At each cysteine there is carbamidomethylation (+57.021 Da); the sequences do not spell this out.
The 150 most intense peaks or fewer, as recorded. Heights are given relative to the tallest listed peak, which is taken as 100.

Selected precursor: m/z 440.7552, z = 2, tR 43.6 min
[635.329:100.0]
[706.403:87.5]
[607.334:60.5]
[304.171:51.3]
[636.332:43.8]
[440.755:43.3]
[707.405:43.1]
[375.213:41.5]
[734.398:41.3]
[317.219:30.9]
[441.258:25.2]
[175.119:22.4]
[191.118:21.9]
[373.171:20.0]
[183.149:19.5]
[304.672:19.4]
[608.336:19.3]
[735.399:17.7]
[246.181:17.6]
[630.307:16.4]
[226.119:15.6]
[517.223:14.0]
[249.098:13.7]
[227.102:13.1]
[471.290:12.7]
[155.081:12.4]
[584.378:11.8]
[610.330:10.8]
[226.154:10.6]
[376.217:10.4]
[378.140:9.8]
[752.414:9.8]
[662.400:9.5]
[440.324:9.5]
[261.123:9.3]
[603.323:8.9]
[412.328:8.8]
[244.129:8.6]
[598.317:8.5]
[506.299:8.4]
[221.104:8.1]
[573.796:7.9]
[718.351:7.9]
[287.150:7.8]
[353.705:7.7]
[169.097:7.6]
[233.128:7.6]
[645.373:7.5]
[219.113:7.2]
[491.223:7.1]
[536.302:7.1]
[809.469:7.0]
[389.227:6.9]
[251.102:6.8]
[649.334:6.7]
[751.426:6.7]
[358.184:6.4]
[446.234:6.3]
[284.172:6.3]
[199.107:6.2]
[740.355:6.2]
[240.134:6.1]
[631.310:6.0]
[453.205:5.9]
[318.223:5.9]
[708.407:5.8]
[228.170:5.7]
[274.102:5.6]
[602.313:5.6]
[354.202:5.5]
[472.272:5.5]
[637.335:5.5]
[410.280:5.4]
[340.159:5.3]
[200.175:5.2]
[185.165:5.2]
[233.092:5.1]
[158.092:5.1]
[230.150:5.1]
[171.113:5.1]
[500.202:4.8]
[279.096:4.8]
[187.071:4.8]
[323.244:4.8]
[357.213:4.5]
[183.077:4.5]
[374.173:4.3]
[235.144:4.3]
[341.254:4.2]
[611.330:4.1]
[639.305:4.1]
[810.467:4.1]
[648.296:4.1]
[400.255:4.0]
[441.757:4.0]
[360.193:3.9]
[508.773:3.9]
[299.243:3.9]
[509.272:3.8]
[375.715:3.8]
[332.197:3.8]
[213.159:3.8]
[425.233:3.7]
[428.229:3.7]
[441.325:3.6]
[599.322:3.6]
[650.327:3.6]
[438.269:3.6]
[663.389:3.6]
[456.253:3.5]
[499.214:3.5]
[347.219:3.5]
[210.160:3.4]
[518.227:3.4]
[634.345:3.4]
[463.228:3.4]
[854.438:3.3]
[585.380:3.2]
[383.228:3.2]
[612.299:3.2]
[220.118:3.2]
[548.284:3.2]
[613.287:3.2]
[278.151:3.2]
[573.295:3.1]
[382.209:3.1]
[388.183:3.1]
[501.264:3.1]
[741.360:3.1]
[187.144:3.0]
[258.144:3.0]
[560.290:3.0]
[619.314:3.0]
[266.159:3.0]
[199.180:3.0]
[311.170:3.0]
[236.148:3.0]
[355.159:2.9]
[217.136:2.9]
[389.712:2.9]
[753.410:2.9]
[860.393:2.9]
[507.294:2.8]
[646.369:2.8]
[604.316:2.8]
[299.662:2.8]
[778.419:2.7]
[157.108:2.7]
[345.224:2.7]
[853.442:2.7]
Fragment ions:
191.118	a2
219.113	b2
228.170	y2-H2O
246.181	y2
347.219	a3
358.184	b3-NH3
360.193	internal PYV
375.213	b3
376.217	b3 isotope
440.755	p++
441.258	p++ isotope
441.757	p++ 2nd isotope
472.272	b4
506.299	y4
607.334	a5
608.336	a5 isotope
635.329	b5
636.332	b5 isotope
637.335	b5 2nd isotope
645.373	y5-NH3
662.400	y5
706.403	a6
707.405	a6 isotope
708.407	a6 2nd isotope
734.398	b6
735.399	b6 isotope
809.469	y6
810.467	y6 isotope
Candidate: AFRPYVK [0.99]
PTMs: none | Calculated monoisotopic mass: 879.4967 Da | Precursor mass error: -0.9 ppm | Bonds covered: 6 of 6 | Protein's organism: Ruegeria pomeroyi | Measured neutral mass: 879.496 Da

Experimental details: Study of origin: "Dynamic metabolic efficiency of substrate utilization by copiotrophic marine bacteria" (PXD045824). The study's record names Alteromonas macleodii and Ruegeria pomeroyi DSS-3. The sample: strain: DSS-3; material: cells; medium: acetate. Proteins were proteolysed with trypsin. What were the spectra measured on? Orbitrap Fusion.